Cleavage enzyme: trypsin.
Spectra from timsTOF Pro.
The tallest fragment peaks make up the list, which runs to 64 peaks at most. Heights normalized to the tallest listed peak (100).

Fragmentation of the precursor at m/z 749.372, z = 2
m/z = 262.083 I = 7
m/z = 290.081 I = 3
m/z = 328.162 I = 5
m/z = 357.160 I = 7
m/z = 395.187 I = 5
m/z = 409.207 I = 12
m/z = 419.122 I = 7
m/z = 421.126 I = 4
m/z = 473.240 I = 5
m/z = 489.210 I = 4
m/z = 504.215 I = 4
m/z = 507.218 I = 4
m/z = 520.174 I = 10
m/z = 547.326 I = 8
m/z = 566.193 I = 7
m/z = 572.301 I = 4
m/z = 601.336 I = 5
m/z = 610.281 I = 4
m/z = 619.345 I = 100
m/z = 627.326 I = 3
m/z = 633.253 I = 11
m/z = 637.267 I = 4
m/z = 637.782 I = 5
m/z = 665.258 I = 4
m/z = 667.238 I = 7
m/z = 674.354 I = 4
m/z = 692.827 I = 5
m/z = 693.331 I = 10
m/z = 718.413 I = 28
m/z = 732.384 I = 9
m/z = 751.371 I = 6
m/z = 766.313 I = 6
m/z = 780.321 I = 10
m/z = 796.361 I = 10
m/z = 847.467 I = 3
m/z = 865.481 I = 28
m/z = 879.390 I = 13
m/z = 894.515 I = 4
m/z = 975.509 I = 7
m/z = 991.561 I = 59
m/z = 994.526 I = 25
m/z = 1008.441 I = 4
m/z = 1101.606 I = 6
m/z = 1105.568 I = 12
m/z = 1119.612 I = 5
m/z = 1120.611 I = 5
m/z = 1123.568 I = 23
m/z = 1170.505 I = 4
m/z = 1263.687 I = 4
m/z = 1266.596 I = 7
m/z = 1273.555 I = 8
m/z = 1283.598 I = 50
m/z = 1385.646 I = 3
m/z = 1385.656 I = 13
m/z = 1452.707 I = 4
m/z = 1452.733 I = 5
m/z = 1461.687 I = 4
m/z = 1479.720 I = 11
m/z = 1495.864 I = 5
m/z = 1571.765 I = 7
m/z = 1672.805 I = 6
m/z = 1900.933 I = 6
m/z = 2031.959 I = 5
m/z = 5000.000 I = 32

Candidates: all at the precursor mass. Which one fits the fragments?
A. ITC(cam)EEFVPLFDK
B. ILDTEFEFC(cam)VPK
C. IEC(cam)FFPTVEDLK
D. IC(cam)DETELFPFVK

Best fit: A

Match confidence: 99%
Matched peaks: 409.207 is y3; 619.345 is y5; 718.413 is y6; 865.481 is y7; 994.526 is y8; 1123.568 is y9; 1283.598 is y10; 692.827 is y11^2; 504.215 is b4; 633.253 is b5; 780.321 is b6; 879.390 is b7; 601.336 is y5-18; 847.467 is y7-18; 1105.568 is y9-18; 357.160 is b3-18; 262.083 is internal-TC(cam); 290.081 is internal-C(cam)E; 419.122 is internal-C(cam)EE; 473.240 is internal-EFVP; 520.174 is internal-TC(cam)EE; 566.193 is internal-C(cam)EEF